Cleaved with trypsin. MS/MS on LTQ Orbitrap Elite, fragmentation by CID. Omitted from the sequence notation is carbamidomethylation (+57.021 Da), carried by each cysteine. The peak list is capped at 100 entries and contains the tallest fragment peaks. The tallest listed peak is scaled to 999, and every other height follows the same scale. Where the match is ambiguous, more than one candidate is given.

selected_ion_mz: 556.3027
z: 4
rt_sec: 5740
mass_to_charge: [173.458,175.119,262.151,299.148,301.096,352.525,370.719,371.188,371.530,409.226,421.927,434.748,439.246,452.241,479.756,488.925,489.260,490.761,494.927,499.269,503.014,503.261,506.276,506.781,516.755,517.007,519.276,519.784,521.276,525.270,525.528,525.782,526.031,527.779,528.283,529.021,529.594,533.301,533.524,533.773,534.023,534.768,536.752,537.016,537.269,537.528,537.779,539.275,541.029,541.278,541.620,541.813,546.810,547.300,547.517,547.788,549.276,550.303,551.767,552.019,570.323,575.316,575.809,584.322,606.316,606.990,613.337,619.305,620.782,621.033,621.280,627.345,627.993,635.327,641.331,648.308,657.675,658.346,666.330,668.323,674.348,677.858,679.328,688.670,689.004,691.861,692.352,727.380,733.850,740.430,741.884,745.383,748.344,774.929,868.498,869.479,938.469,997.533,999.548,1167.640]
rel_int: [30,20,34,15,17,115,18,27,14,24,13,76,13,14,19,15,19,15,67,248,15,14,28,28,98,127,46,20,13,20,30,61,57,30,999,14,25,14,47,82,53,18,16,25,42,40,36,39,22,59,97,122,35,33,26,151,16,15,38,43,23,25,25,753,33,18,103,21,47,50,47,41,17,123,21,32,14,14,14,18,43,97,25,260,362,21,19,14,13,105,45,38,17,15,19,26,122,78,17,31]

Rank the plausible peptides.
VREELIQELGPGRAPSLSDR - 99%

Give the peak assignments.
- 175.119: y1
- 674.348: y6
- 745.383: y7
- 479.756: y9^2
- 528.283: y10^2
- 352.525: y10^3
- 371.530: y11^3
- 613.337: y12^2
- 409.226: y12^3
- 677.858: y13^2
- 452.241: y13^3
- 741.884: y14^2
- 494.927: y14^3
- 627.345: b5
- 740.430: b6
- 370.719: b6^2
- 434.748: b7^2
- 997.533: b8
- 499.269: b8^2
- 1167.640: b10
- 584.322: b10^2
- 774.929: b14^2
- 727.380: y7-H2O
- 519.276: y10-H2O^2
- 547.788: y11-H2O^2
- 490.761: b8-NH3^2
- 546.810: b9-H2O^2
- 547.300: b9-NH3^2
- 575.316: b10-H2O^2
- 575.809: b10-NH3^2

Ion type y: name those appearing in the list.
y1, y6, y7, y9, y10, y11, y12, y13 and y14.

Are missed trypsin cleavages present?
missed=2; after R2 and R13.